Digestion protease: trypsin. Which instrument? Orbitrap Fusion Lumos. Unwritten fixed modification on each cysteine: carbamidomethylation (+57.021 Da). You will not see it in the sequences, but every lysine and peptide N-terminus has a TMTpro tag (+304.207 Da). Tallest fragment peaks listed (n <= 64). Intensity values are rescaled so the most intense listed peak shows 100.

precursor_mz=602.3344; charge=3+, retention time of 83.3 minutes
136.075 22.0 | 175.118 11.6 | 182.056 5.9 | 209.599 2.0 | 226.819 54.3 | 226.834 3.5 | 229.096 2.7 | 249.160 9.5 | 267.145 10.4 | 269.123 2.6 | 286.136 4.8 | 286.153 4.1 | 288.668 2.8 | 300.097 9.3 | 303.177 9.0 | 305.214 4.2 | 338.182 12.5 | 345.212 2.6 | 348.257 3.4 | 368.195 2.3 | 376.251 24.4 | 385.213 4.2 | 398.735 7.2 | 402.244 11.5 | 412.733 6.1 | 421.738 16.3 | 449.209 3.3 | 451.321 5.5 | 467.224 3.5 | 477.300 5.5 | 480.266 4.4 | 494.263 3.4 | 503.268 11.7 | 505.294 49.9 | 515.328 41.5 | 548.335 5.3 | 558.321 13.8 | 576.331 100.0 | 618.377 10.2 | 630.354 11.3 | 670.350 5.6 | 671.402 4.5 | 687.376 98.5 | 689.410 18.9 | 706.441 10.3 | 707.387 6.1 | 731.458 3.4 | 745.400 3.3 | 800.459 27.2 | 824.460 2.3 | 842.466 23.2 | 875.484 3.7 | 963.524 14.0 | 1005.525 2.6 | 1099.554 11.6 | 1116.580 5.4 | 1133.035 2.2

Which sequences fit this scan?
AEAIH[Oxidation]YIGDLVQR, probability 90%

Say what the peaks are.
y1 175.118
y2 303.177
y3 402.244
y4 515.328
y5 630.354
y6 687.376
y7 800.459
y8 963.524
y9 1116.580
b1 376.251
b2 505.294
b3 576.331
b4 689.410
b5 842.466
b5²⁺ 421.738
b6 1005.525
b6²⁺ 503.268
y2-NH3 286.153
y3-NH3 385.213
y6-NH3 670.350
y9-NH3 1099.554
b3-H2O 558.321
b4-H2O 671.402
b5-H2O 824.460
b5-H2O²⁺ 412.733
b6-H2O²⁺ 494.263
a1 348.257
a2 477.300
a3 548.335
int(IH[Oxidation]) 267.145
int(IGD) 286.136
int(AIH[Oxidation]) 338.182
int(EAIH[Oxidation]) 467.224
imm(Y) 136.075
intact tag 305.214

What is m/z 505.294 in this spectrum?
The identity of the m/z 505.294 peak is b2: the first 2 residues (AE), charge 1+.

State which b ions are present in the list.
b1, b2, b3, b4, b5 and b6.

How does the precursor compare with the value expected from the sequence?
Theory gives m/z 602.3341; the error is then +0.5 ppm.

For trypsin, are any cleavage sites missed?
None were missed.